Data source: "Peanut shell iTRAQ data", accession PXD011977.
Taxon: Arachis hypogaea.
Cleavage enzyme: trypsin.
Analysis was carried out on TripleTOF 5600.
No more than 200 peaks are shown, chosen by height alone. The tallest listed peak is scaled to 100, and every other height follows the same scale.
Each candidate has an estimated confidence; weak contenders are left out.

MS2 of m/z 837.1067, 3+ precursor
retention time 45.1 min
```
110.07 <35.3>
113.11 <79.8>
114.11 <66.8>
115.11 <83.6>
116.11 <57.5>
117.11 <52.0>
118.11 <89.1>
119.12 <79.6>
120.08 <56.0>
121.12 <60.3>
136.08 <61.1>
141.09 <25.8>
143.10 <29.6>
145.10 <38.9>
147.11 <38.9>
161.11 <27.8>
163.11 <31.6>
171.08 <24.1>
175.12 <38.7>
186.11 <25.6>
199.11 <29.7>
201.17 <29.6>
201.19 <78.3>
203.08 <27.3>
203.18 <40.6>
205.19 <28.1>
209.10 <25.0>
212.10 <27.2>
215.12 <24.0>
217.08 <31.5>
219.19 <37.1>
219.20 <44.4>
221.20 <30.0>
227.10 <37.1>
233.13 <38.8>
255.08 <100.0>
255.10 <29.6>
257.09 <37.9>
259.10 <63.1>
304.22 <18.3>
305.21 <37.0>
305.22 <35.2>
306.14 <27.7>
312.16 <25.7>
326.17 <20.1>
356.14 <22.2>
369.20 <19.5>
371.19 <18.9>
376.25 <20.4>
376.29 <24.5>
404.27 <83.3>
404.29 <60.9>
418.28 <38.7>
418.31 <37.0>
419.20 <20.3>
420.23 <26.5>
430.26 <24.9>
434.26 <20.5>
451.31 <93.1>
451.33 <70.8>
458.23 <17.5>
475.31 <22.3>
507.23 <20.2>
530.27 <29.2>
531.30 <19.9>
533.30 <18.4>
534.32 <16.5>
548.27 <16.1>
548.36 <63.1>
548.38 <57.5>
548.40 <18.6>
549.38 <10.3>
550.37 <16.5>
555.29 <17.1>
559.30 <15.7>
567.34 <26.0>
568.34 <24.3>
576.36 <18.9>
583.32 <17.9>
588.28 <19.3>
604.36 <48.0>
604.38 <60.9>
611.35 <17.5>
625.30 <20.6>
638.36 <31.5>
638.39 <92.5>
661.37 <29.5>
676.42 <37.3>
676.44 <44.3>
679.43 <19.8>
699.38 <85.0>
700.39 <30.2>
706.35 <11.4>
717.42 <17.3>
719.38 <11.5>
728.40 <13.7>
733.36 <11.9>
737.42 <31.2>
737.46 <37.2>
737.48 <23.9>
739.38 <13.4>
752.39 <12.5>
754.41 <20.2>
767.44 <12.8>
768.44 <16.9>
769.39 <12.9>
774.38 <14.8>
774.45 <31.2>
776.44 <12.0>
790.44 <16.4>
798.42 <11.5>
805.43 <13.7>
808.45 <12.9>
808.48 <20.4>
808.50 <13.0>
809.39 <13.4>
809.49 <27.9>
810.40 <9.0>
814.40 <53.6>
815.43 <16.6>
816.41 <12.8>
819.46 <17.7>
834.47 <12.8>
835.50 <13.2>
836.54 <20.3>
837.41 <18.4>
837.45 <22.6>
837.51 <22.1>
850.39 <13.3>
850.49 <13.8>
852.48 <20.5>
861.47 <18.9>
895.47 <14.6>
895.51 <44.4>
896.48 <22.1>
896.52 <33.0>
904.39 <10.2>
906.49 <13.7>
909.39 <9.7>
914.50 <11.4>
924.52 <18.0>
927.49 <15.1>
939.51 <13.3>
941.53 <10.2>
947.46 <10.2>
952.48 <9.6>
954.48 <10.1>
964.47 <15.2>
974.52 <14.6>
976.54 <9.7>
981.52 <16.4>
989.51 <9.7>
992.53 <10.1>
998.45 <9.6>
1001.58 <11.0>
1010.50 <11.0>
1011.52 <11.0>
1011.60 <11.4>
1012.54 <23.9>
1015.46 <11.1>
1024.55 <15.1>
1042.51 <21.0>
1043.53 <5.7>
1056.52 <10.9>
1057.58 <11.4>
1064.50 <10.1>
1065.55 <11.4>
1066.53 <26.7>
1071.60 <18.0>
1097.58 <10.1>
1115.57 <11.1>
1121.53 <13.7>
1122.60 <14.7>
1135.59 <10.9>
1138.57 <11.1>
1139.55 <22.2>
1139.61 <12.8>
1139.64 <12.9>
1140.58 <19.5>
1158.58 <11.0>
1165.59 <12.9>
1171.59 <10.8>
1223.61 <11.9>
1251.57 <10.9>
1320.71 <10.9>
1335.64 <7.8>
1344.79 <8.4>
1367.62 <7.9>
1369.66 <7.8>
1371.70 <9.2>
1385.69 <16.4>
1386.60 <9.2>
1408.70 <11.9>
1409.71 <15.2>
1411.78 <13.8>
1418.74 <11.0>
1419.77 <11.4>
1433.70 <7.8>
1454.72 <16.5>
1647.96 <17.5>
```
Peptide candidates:
1. (+304.21)-VYAVASEDMDSLTFGAPK(+304.21): 90%
PTMs: an iTRAQ 8-plex tag on the N-terminus and an iTRAQ 8-plex tag on K18
Formula: C98[13C]14H177N25[15N]2O35S
Calculated monoisotopic mass: 2508.3032 Da
Intensity explained: 23%
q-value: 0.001
Protein match: Flap endonuclease 1 (DS421_19g650120, A0A6B9VA63)
Protein's organism: Arachis hypogaea
Precursor neutral mass: 2508.298 Da
Fragment assignments: 113.11 is tag reporter | 114.11 is tag reporter | 115.11 is tag reporter | 116.11 is tag reporter | 117.11 is tag reporter | 118.11 is tag reporter | 119.12 is tag reporter | 121.12 is tag reporter | 136.08 is imm Y | 376.29 is a1 | 404.27 is b1 | 548.36 is y2 | 567.34 is b2 | 611.35 is y9-H2O++ | 638.39 is b3 | 676.44 is y4 | 737.46 is b4 | 808.48 is b5 | 895.51 is b6 | 896.52 is b6 isotope | 924.52 is y6 | 1024.55 is b7 | 1367.62 is b10-H2O